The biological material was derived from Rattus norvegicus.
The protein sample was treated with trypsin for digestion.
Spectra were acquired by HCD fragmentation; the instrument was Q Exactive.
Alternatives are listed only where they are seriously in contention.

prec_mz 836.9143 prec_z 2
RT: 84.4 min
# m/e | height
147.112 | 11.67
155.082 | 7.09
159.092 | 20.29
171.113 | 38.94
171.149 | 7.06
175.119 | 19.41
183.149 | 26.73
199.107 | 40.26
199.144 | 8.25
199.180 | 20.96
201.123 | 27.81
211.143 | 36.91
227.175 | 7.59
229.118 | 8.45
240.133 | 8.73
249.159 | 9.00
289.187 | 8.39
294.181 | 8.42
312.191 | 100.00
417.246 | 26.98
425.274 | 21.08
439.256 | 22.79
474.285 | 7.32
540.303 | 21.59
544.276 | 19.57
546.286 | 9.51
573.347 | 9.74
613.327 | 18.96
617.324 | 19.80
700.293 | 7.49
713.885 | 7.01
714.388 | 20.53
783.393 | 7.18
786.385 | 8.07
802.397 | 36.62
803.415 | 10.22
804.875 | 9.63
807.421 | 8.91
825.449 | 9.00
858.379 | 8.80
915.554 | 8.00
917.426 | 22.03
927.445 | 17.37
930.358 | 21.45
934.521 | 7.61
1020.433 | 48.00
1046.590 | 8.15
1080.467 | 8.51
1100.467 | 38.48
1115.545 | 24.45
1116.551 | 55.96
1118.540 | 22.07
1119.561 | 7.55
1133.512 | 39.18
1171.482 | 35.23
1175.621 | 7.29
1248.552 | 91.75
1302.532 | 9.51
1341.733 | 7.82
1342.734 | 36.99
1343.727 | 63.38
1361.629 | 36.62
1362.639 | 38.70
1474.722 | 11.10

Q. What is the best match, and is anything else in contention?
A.
1. TPLIDLCDGQAEQAAK (confidence 0.99)

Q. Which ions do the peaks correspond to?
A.
- 147.11: y1
- 289.19: y3
- 417.25: y4
- 546.29: y5
- 617.32: y6
- 802.40: y8
- 917.43: y9
- 1020.43: y10
- 1133.51: y11
- 1248.55: y12
- 1361.63: y13
- 1474.72: y14
- 786.39: y15^2+
- 199.11: b2
- 312.19: b3
- 425.27: b4
- 540.30: b5
- 201.12: y2-NH3
- 294.18: b3-H2O
- 171.11: a2
- 183.15: internal-PL-CO
- 199.18: internal-LI-CO
- 211.14: internal-PL
- 227.18: internal-LI
- 229.12: internal-ID
- 439.26: internal-PLID
- 1362.64: y13 13C

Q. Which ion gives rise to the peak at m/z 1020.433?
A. m/z 1020.433 is labelled y10, which refers to the last 10 residues (CDGQAEQAAK), charge 1+.